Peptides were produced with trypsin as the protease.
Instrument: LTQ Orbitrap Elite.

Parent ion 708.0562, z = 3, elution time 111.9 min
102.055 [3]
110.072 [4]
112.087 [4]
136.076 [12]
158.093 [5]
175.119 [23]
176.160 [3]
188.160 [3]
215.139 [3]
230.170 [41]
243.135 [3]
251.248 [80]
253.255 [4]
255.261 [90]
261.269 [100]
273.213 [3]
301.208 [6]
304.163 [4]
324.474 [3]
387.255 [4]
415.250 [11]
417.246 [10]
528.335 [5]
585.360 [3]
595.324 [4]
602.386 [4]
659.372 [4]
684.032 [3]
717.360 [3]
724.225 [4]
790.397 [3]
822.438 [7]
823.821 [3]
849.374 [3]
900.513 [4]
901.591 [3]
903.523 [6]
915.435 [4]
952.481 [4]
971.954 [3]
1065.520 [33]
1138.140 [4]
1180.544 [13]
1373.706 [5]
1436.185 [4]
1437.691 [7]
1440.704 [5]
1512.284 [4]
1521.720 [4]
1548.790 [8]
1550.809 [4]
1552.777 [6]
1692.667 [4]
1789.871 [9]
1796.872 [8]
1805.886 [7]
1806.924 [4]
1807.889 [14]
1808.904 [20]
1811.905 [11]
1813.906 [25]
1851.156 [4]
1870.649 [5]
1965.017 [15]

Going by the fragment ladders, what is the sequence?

The precursor's neutral mass is 2121.147 Da, given m/z 708.0562 and charge 3+.

y series, C-terminal residue first, counted from water plus a proton (19.018):
y1 175.119: +156.101 = R
y2 304.163: +129.044 = E
y3 417.246: +113.083 = L/I
y5 659.372: +242.126 = a gap that fits E + L/I (order open)
y6 822.438: +163.066 = Y
y8 1065.520: +243.082 = a gap that fits D + Q, or E + N, or G + W (order open)
y9 1180.544: +115.024 = D
Gap from the last y ion to MH+: 941.61 = a gap, not read here

Series: b; read from: N-terminus; start: a proton (1.007):
b1 301.208: +300.201 = A with the terminal +229.16
b2 415.250: +114.042 = N
b3 528.335: +113.085 = L/I
b4 585.360: +57.025 = G

From b 585.360, y 1180.544 and the neutral mass: 357.26 = K(+229.16)

From these steps alone: (tmt)-ANLGK(tmt)D[243.082 Da]Y[242.126 Da]LER. Read L as L or I.

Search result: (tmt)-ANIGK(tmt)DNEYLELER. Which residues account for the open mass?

NE weighs 243.086, for the gap of 243.082.
LE weighs 242.127, for the gap of 242.126.
The peptide's calculated mass is 2121.147 Da.

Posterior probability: 99%
Explained peaks: 230.17 intact tag, 1065.52 y8, 175.12 y1, 1180.54 y9, 136.08 immonium Y, 415.25 b2, 417.25 y3, 822.44 y6, 301.21 b1, 158.09 y1-NH3, 528.34 b3, 112.09 immonium R-NH3, 304.16 y2, 387.26 a2, 659.37 y5, 273.21 a1, 102.06 immonium E, 585.36 b4